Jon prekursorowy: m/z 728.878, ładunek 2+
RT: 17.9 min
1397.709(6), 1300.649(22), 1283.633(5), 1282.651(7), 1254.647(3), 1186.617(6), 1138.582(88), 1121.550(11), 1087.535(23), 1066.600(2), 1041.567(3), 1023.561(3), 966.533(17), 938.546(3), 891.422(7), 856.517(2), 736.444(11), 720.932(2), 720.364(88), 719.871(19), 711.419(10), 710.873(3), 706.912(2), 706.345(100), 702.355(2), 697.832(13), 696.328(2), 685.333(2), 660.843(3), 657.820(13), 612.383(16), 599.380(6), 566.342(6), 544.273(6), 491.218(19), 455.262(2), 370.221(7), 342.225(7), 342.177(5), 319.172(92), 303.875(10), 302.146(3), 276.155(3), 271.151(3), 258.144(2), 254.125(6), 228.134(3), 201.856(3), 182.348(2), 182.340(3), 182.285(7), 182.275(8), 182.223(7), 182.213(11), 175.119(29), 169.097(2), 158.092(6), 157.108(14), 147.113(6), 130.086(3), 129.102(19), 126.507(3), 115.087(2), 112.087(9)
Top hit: RNVPVGITEGDGSR (high, 99%)
Formula: C59H101N21O22
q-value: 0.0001
Protein match: Arf-GAP with SH3 domain, ANK repeat and PH domain-containing protein 3 (ASAP3, Q8TDY4)
Residues whose order the peaks leave open: P4-V5, G6-I7, T8-E9, G12-S13
Fragment assignments:
112.087  imm R-NH3
157.108  y1-H2O
158.092  y1-NH3
175.119  y1
254.125  b2-NH3
271.151  b2
302.146  y3-NH3
319.172  y3
342.225  a3
370.221  b3
491.218  y5
544.273  y11 2+
566.342  b5
719.871  p-H2O 2+
720.364  p-NH3 2+
736.444  b7
891.422  y9
938.546  a9
966.533  b9
1023.561  b10
1087.535  y11
1121.550  b11-NH3
1138.582  b11
1186.617  y12
1254.647  a13
1282.651  b13
1283.633  y13-NH3
1300.649  y13

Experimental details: The sample was prepared from Homo sapiens. The digestion used trypsin. Acquisition details: instrument Q Exactive, fragmentation HCD.